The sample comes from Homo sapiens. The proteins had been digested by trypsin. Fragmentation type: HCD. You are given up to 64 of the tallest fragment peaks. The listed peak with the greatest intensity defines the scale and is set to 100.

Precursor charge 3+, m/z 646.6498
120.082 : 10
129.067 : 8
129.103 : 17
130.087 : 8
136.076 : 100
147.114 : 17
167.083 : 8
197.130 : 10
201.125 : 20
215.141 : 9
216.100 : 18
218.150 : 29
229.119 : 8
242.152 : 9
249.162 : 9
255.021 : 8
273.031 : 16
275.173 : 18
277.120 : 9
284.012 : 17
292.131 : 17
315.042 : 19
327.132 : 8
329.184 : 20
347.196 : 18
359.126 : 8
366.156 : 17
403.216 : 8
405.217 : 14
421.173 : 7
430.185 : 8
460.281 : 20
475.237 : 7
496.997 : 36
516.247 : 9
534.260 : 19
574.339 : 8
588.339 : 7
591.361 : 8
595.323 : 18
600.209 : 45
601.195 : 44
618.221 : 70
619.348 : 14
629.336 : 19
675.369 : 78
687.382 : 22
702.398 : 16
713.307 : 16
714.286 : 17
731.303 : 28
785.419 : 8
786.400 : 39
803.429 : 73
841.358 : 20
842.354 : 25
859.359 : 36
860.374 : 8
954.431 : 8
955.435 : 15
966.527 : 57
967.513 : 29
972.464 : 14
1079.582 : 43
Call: QMENDIQLYQSQLEAK
Posterior probability: 0.99
Elemental formula: C82H132N22O30S; Matched intensity: 65%; Observed mass: 1936.928 Da; Stretches of unproven order: Q1-D5
Matched peaks: 147.11 [y1], 218.15 [y2], 347.20 [y3], 460.28 [y4], 588.34 [y5], 675.37 [y6], 803.43 [y7], 1079.58 [y9], 618.22 [b5], 731.30 [b6], 859.36 [b7], 972.46 [b8], 129.10 [y1-H2O], 130.09 [y1-NH3], 201.13 [y2-NH3], 329.18 [y3-H2O], 785.42 [y7-H2O], 786.40 [y7-NH3], 475.24 [y8-NH3 2+], 595.32 [y10-H2O 2+], 600.21 [b5-H2O], 601.20 [b5-NH3], 714.29 [b6-NH3], 841.36 [b7-H2O], 954.43 [b8-H2O], 955.44 [b8-NH3], 216.10 [QS internal], 229.12 [DI internal], 242.15 [IQ internal], 292.13 [YQ internal], 405.22 [QLY internal], 136.08 [imm Y]